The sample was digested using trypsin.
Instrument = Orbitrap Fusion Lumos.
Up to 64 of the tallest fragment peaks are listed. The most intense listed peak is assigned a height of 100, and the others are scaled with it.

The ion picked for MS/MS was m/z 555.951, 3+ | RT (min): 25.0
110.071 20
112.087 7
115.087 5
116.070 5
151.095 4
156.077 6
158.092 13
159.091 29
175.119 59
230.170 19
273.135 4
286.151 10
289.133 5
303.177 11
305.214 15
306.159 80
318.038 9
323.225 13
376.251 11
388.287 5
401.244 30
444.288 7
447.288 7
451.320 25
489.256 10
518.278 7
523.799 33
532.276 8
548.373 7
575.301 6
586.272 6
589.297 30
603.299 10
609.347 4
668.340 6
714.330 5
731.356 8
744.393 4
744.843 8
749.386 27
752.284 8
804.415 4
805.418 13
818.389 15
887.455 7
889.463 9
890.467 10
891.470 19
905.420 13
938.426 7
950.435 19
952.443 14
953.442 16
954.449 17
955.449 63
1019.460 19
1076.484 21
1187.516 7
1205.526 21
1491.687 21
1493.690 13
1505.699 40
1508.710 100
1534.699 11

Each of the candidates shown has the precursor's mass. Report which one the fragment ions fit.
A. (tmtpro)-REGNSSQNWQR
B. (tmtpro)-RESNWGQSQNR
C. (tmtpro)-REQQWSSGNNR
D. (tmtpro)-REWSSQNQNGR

Answer: A ((tmtpro)-REGNSSQNWQR). A count of matched b and y ions gives 12 for A, 4 for B, 3 for C and 3 for D.

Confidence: 99%
Fragment ions: 112.087 is Imm-R-NH3 | 158.092 is y1-NH3 | 159.091 is Imm-W | 175.119 is y1 | 286.151 is y2-NH3 | 303.177 is y2 | 305.214 is cleaved tag | 489.256 is y3 | 532.276 is b7++ | 586.272 is y4-NH3 | 589.297 is b8++ | 603.299 is y4 | 714.330 is y5-NH3 | 731.356 is y5 | 744.393 is b4-NH3 | 818.389 is y6 | 905.420 is y7 | 1019.460 is y8 | 1076.484 is y9 | 1187.516 is y10-H2O | 1205.526 is y10